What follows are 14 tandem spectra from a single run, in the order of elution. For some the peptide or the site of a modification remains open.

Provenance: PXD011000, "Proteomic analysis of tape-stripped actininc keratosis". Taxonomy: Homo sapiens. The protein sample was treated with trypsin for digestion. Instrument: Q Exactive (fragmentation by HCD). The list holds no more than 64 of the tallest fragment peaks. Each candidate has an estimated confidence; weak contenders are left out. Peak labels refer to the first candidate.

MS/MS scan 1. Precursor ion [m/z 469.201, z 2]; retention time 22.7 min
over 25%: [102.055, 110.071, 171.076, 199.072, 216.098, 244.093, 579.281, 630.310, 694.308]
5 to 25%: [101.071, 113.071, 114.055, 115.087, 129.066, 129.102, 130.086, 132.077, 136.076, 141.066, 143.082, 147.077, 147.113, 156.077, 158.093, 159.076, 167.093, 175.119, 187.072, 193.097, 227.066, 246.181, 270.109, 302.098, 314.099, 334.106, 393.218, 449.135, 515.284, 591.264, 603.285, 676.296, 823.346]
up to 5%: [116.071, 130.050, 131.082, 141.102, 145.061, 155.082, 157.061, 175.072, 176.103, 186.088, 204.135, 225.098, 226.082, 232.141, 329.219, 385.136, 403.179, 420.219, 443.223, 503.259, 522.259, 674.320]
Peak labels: none
Proposed sequence: unknown
Observed mass: 936.387 Da

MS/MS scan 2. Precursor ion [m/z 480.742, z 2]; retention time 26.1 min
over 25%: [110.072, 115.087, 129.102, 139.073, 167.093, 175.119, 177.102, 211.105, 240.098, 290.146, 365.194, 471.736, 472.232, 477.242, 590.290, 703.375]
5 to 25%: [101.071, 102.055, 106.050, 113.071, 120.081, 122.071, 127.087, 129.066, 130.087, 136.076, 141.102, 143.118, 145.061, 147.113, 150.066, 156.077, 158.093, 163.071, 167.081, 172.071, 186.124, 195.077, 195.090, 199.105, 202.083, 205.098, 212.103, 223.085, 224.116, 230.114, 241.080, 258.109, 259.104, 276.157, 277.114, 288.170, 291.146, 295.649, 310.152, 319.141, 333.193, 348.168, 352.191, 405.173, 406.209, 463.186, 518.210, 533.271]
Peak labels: 290.146: y_2; 175.119: y_1; 590.290: y_5; 472.232: precursor-NH3++; 703.375: y_6; 471.736: precursor-H2O++; 240.098: b_2-H2O; 101.071: a_1; 258.109: b_2; 405.173: y_3; 230.114: a_2; 158.093: y_1-NH3; 102.055: immonium E; 241.080: b_2-NH3; 295.649: y_5++; 352.191: y_6++; 533.271: y_4
Proposed sequence: QEIGKDDR (confidence 0.99)
Modifications: none
Monoisotopic mass: 959.4672 Da
Source protein: Serpin B12 (SERPINB12, Q96P63)
Organism: Homo sapiens
Observed mass: 959.469 Da

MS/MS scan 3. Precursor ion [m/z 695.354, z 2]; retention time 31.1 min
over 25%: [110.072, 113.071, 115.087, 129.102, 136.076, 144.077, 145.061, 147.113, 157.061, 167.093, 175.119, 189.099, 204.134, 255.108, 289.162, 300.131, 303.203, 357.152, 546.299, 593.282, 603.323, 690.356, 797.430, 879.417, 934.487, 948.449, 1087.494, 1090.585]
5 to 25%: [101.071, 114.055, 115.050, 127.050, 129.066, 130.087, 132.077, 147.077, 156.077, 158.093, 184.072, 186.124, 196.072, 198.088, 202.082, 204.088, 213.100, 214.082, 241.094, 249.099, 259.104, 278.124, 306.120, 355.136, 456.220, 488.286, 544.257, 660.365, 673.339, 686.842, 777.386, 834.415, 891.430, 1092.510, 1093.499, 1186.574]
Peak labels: 110.072: immonium H; 204.134: y_2; 129.102: y_1-H2O; 303.203: y_3; 147.113: y_1; 1087.494: b_11; 544.257: b_11++; 101.071: immonium Q; 488.286: y_5; 686.842: precursor-NH3++; 186.124: y_2-H2O; 130.087: y_1-NH3; 1186.574: b_12; 355.136: b_4-H2O
Proposed sequence: FGQ[Ammonia-loss]GIHHAAGQVGK (confidence 0.25); else FGQGIHHAAGQ[Ammonia-loss]VGK (confidence 0.05)
Too few site-determining ions to place the modification firmly.
Observed mass: 1388.693 Da

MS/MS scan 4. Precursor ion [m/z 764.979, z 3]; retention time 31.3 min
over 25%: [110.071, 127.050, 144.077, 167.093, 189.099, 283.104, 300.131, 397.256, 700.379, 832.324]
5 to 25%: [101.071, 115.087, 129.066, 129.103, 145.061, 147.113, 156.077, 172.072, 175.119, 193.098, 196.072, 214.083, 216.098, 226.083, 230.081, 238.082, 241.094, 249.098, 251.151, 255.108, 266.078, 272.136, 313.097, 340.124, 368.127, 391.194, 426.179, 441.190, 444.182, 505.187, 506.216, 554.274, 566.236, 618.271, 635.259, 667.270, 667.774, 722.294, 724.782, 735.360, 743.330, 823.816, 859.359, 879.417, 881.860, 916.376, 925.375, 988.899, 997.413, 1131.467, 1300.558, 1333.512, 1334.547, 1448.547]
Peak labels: 127.050: GS-H2O internal; 110.071: immonium H; 144.077: a_1; 300.131: b_2; 832.324: y_15++; 283.104: b_2-NH3; 391.194: y_3; 175.119: y_1; 172.072: b_1; 997.413: y_19++; 916.376: y_8; 722.294: y_6; 340.124: b_3-NH3; 1333.512: y_12; 1131.467: y_10; 216.098: SQ internal; 635.259: y_5; 823.816: y_15-NH3++; 881.860: y_16++; 101.071: immonium Q; 272.136: a_2; 426.179: b_4-H2O; 925.375: y_17++; 667.774: y_12++ M+1; 859.359: y_7; 988.899: y_19-NH3++; 724.782: y_13++; 506.216: y_4; 667.270: y_12++; 444.182: b_4; 145.061: GS internal; 566.236: y_10++; 1448.547: y_13
Proposed sequence: [Carbamidomethyl]-NQGSSVSQDSDSQGHSEDSER (confidence 0.85)
Modifications: carbamidomethylation on the N-terminus
Monoisotopic mass: 2291.9123 Da
Source protein: Filaggrin (FLG, P20930)
Organism: Homo sapiens
Observed mass: 2291.915 Da

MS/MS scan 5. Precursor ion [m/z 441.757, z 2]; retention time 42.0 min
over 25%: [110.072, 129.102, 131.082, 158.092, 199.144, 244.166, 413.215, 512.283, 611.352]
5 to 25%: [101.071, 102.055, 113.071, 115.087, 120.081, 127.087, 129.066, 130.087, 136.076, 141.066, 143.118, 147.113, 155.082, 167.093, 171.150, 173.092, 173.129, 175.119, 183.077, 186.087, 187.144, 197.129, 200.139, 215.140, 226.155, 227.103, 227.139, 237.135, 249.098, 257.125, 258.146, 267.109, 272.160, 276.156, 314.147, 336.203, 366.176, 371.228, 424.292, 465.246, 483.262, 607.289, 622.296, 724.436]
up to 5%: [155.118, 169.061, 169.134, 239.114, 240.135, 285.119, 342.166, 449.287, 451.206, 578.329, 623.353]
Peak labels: 244.166: a_2; 611.352: y_5; 131.082: a_1; 110.072: immonium H; 413.215: y_3; 129.102: y_1-H2O; 512.283: y_4; 199.144: VV internal; 336.203: VVH internal; 272.160: b_2; 267.109: HE internal; 724.436: y_6; 147.113: y_1; 130.087: y_1-NH3; 465.246: VVHE internal; 237.135: VH internal; 276.156: y_2; 102.055: immonium E; 258.146: y_2-H2O; 366.176: VHE internal; 371.228: b_3; 249.098: HE-H2O internal; 171.150: VV-CO internal; 239.114: HE-CO internal; 449.287: LVVH internal
Proposed sequence: [Carbamidomethyl]-TLVVHEK (confidence 0.80)
Observed mass: 881.499 Da

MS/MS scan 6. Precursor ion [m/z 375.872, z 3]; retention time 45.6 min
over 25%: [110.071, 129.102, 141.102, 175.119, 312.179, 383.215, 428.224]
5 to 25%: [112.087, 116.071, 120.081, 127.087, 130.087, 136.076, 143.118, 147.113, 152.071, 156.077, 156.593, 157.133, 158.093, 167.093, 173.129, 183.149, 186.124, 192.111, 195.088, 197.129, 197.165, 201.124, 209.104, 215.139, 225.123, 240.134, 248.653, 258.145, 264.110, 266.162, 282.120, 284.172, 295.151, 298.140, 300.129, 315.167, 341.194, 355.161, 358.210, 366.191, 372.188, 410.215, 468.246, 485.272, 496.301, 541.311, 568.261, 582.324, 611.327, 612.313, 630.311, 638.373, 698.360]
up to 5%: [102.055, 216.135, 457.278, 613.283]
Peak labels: 383.215: y_3; 175.119: y_1; 110.071: immonium H; 312.179: y_2; 630.311: b_5; 186.124: b_1; 698.360: y_6; 496.301: y_4; 209.104: AH internal; 201.124: LS internal; 315.167: b_2; 156.593: y_2++; 611.327: y_5; 248.653: y_4++; 173.129: LS-CO internal; 158.093: y_1-NH3; 192.111: y_3++; 258.145: b_4++; 295.151: y_2-NH3; 298.140: b_2-NH3; 366.191: y_3-NH3; 112.087: immonium R-NH3; 102.055: immonium E; 613.283: b_5-NH3
Proposed sequence: [Carbamidomethyl]-KELSDIAHR (confidence 0.85)
Modifications: carbamidomethylation on the N-terminus
Monoisotopic mass: 1124.5938 Da
Source protein: Fructose-bisphosphate aldolase A (ALDOA, P04075)
Organism: Homo sapiens
Observed mass: 1124.594 Da

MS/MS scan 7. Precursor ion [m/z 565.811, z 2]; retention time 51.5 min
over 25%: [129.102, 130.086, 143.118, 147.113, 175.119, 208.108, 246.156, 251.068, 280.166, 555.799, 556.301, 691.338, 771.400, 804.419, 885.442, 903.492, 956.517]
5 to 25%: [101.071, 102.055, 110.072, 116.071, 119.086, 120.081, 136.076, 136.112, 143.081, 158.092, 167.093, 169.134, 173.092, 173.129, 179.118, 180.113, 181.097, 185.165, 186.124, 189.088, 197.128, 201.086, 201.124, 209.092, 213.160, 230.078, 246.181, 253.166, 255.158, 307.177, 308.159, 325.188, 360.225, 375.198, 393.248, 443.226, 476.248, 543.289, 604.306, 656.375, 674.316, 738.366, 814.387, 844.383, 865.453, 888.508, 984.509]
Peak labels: 147.113: y_1; 885.442: b_7; 771.400: b_6; 129.102: y_1-H2O; 130.086: y_1-NH3; 143.118: a_1; 956.517: a_8; 246.181: y_2; 360.225: y_3; 984.509: b_8; 543.289: b_4; 656.375: b_5; 102.055: immonium E; 443.226: b_7++
Proposed sequence: [Carbamidomethyl]-LRSEIDNVK (confidence 0.35); else LRSE[Carbamidomethyl]IDNVK (confidence 0.25)
Too few site-determining ions to place the modification firmly.
Observed mass: 1129.607 Da

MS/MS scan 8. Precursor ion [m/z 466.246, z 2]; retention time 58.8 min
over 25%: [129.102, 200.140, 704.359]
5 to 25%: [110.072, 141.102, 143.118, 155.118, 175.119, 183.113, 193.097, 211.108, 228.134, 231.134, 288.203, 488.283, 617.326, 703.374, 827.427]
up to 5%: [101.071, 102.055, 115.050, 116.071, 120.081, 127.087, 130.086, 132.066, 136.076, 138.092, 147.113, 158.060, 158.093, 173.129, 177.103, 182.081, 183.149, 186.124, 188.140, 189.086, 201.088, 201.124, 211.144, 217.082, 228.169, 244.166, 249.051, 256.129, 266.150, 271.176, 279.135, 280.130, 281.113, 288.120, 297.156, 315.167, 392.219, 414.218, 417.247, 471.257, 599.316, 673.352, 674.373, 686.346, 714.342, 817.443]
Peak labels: 200.140: a_2; 704.359: y_6; 288.203: y_2; 183.113: LS-H2O internal; 228.134: b_2; 488.283: y_4; 175.119: y_1; 617.326: y_5; 211.108: b_2-NH3; 201.124: LS internal; 271.176: y_2-NH3; 217.082: SE internal; 158.093: y_1-NH3; 686.346: y_6-H2O; 102.055: immonium E; 417.247: y_3; 173.129: LS-CO internal; 201.088: EA internal; 817.443: y_7; 599.316: y_5-H2O; 189.086: SE-CO internal; 288.120: SEA internal; 297.156: b_3-H2O; 315.167: b_3; 471.257: y_4-NH3
Proposed sequence: NLSEAQ[Deamidated]LR (confidence 0.99)
Modifications: deamidation on Q6
Monoisotopic mass: 930.4771 Da
Source protein: Calmodulin-like protein 5 (CALML5, Q9NZT1)
Organism: Homo sapiens
Observed mass: 930.477 Da

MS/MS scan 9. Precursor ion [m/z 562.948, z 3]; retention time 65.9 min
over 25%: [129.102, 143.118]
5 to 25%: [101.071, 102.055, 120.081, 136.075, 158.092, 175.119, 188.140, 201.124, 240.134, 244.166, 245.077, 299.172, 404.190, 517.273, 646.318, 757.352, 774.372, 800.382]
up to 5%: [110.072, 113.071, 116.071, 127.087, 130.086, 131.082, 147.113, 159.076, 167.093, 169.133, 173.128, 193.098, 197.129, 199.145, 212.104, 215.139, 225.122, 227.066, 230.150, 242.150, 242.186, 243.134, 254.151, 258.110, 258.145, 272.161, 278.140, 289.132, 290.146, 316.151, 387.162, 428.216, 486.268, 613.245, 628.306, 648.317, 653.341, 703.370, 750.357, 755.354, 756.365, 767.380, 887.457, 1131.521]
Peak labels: 143.118: a_1; 175.119: y_1; 646.318: y_5; 517.273: y_4; 101.071: immonium Q; 404.190: y_3; 774.372: y_6; 245.077: ED internal; 102.055: immonium E; 800.382: b_6; 757.352: y_6-NH3; 299.172: b_2; 240.134: EK-H2O internal; 158.092: y_1-NH3; 1131.521: y_9; 750.357: y_12-NH3++; 387.162: y_3-NH3; 258.145: EK internal; 887.457: y_7; 215.139: EL-CO internal; 428.216: b_3; 230.150: EK-CO internal; 225.122: EL-H2O internal; 227.066: ED-H2O internal; 290.146: y_2; 756.365: y_6-H2O; 258.110: QE internal; 628.306: y_5-H2O; 242.150: LQ internal; 243.134: EL internal
Proposed sequence: [Carbamidomethyl]-LQEKEDLQELNDR (confidence 0.70)
Observed mass: 1685.822 Da

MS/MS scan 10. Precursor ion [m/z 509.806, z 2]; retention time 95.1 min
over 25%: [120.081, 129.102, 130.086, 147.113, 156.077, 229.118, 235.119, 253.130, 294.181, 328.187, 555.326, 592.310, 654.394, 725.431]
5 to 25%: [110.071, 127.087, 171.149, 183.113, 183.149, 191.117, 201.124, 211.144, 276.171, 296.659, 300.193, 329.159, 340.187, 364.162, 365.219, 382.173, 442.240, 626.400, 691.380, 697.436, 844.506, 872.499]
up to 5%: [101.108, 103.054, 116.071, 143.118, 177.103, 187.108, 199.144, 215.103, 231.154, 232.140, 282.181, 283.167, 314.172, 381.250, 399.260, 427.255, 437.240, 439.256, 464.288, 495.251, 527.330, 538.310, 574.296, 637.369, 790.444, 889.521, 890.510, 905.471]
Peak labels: 120.081: immonium F; 147.113: y_1; 725.431: b_6; 129.102: y_1-H2O; 130.086: y_1-NH3; 654.394: b_5; 294.181: y_2; 555.326: b_4; 697.436: a_6; 844.506: a_7; 872.499: b_7; 626.400: a_5; 365.219: y_3; 276.171: y_2-H2O; 329.159: b_2; 442.240: b_3; 527.330: a_4; 464.288: y_4; 101.108: immonium K; 637.369: b_5-NH3
Proposed sequence: [Carbamidomethyl]-RDILVAFK (confidence 0.50); else RD[Carbamidomethyl]ILVAFK (confidence 0.15)
Too few site-determining ions to place the modification firmly.
Observed mass: 1017.597 Da

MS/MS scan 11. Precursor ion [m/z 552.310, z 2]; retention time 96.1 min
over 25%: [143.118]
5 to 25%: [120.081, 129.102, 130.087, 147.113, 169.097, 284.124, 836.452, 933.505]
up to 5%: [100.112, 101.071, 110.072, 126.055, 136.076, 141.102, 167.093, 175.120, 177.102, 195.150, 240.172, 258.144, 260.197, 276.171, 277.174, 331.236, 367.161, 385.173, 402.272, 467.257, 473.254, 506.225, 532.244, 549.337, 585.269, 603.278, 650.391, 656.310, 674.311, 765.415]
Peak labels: 143.118: a_1; 933.505: y_9; 129.102: y_1-H2O; 147.113: y_1; 836.452: y_8; 120.081: immonium F; 284.124: PAD internal; 130.087: y_1-NH3; 169.097: PA internal; 141.102: PA-CO internal; 467.257: y_9++; 650.391: y_6; 765.415: y_7; 331.236: y_3; 402.272: y_4; 260.197: y_2; 603.278: PADTFA internal; 385.173: PADT internal; 549.337: y_5; 240.172: a_2; 532.244: PADTF internal
Proposed sequence: [Carbamidomethyl]-IPADTFAALK (confidence 0.90)
Modifications: carbamidomethylation on the N-terminus
Monoisotopic mass: 1102.6023 Da
Source protein: Ras GTPase-activating-like protein IQGAP1 (IQGAP1, P46940)
Organism: Homo sapiens
Observed mass: 1102.605 Da

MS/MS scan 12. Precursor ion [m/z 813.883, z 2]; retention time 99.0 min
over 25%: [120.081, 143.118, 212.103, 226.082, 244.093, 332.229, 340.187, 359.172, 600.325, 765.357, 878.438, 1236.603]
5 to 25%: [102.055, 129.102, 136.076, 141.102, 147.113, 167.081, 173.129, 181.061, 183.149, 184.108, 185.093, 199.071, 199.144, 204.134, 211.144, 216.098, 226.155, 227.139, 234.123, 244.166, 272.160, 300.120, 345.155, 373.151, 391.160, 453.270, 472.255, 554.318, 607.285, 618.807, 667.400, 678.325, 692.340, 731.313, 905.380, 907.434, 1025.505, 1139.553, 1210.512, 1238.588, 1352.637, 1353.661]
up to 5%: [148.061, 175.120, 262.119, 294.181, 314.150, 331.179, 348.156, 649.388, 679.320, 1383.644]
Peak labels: 244.093: b_2; 120.081: immonium F; 1236.603: y_10; 226.082: b_2-H2O; 765.357: y_6; 212.103: PN internal; 332.229: y_2; 359.172: NFP internal; 878.438: y_7; 618.807: y_10++; 391.160: b_3; 678.325: y_5; 1025.505: y_8; 1139.553: y_9; 692.340: y_11++; 373.151: b_3-H2O; 102.055: a_1; 129.102: y_1-H2O; 607.285: y_4; 272.160: LSA internal; 731.313: b_6-H2O; 147.113: y_1; 216.098: a_2; 184.108: PN-CO internal; 234.123: NF-CO internal; 472.255: PNFL internal; 262.119: NF internal
Proposed sequence: ENFPNFLSAC[Carbamidomethyl]DK[Carbamidomethyl]K (confidence 0.75)
Observed mass: 1625.751 Da

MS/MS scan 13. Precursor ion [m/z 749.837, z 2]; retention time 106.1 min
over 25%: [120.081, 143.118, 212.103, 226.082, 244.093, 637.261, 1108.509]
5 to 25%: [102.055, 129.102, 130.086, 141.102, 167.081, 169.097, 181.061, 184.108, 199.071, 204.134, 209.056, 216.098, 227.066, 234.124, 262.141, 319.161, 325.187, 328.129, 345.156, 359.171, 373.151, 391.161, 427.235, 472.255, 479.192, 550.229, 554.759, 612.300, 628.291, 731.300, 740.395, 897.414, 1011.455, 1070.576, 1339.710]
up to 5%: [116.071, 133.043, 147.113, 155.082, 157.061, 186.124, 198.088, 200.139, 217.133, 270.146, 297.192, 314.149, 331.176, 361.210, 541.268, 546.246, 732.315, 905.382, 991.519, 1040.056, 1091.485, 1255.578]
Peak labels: 244.093: b_2; 120.081: immonium F; 1108.509: y_9; 637.261: y_5; 226.082: b_2-H2O; 212.103: PN internal; 359.171: NFP internal; 479.192: y_3; 550.229: y_4; 897.414: y_7; 129.102: y_1-H2O; 554.759: y_9++; 1011.455: y_8; 319.161: y_2; 391.161: b_3; 102.055: a_1; 216.098: a_2; 373.151: b_3-H2O; 227.066: b_2-NH3; 184.108: PN-CO internal; 130.086: y_1-NH3; 472.255: PNFL internal; 628.291: y_10++; 1091.485: y_9-NH3; 147.113: y_1; 1255.578: y_10; 133.043: immonium C(cam); 546.246: y_9-NH3++
Proposed sequence: ENFPNFLSAC[Carbamidomethyl]D[Carbamidomethyl]K (confidence 0.75)
Observed mass: 1497.659 Da

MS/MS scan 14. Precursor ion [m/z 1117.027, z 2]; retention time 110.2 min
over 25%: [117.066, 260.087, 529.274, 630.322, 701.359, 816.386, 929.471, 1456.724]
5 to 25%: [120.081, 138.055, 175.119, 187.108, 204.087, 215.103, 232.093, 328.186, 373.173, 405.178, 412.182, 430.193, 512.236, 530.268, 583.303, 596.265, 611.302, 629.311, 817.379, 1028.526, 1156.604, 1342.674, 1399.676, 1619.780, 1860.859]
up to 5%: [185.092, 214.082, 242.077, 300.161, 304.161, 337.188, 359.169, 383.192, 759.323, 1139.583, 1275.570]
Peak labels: 529.274: y_4; 260.087: b_2; 1456.724: y_13; 929.471: y_8; 816.386: y_7; 701.359: y_6; 630.322: y_5; 117.066: a_1; 1156.604: y_10; 175.119: y_1; 1028.526: y_9; 1399.676: y_12; 373.173: b_3; 430.193: b_4; 1342.674: y_11; 412.182: b_4-H2O; 596.265: b_6-H2O; 1619.780: y_14; 328.186: VLD internal; 232.093: a_2; 405.178: GPSY internal; 1860.859: y_17; 1139.583: y_10-NH3; 185.092: PS internal; 242.077: b_2-H2O; 759.323: b_7-H2O; 383.192: DLGP internal; 304.161: y_2
Proposed sequence: [Carbamidomethyl]-SDLGPSYGGWQVLDATPQER (confidence 0.65)
Observed mass: 2232.039 Da